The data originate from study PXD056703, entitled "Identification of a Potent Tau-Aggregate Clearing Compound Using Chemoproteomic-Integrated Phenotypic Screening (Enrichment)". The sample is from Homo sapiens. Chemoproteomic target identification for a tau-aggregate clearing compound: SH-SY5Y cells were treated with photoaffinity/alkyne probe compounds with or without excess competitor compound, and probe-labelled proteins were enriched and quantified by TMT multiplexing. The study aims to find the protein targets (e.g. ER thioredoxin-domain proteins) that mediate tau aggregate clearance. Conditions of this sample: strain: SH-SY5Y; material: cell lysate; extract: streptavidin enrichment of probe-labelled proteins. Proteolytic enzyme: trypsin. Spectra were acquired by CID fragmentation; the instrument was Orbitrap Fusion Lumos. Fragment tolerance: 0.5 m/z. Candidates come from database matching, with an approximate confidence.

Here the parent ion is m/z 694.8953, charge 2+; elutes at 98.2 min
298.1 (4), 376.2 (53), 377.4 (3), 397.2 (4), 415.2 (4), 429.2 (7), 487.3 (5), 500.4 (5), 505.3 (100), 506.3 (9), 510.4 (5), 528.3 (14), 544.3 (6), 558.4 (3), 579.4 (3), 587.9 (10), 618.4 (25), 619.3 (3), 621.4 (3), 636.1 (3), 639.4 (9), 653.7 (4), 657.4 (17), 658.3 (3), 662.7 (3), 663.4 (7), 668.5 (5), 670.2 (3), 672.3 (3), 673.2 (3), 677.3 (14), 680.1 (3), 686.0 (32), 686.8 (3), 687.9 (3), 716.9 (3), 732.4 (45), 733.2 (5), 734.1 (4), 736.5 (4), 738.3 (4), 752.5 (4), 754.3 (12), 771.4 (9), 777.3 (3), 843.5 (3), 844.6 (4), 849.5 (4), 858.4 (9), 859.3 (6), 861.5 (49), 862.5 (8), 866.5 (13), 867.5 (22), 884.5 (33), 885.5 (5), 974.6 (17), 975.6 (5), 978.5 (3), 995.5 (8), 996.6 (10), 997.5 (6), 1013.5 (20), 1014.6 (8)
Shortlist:
#1 VDSLLENLEK[+229.1629] [near certain]
Modifications: a TMT 6/10/11-plex tag on K10; Elemental formula: C58[13C]4H106N13[15N]O21; Theoretical neutral mass: 1387.7762 Da; Precursor error: -0.1 ppm; Explained intensity: 82%; Cleavages seen: 8 of 9
Interpreted peaks:
mz,ion
505.3,y2
376.2,y1
861.5,y5
732.4,y4
884.5,b8
686.0,p-H2O++
618.4,y3
867.5,b8-NH3
1013.5,b9
974.6,y6
657.4,b6
528.3,b5
866.5,b8-H2O
754.3,b7-NH3
996.6,b9-NH3
587.9,y8++
506.3,y2 M+1
771.4,b7
639.4,b6-H2O
995.5,b9-H2O
862.5,y5 M+1
1014.6,b9 M+1
544.3,y7++
997.5,b9-NH3 M+1
885.5,b8 M+1
510.4,b5-H2O
975.6,y6 M+1
487.3,y2-H2O
397.2,b4-H2O
415.2,b4
619.3,y3 M+1
658.3,b6 M+1
843.5,y5-H2O
377.4,y1 M+1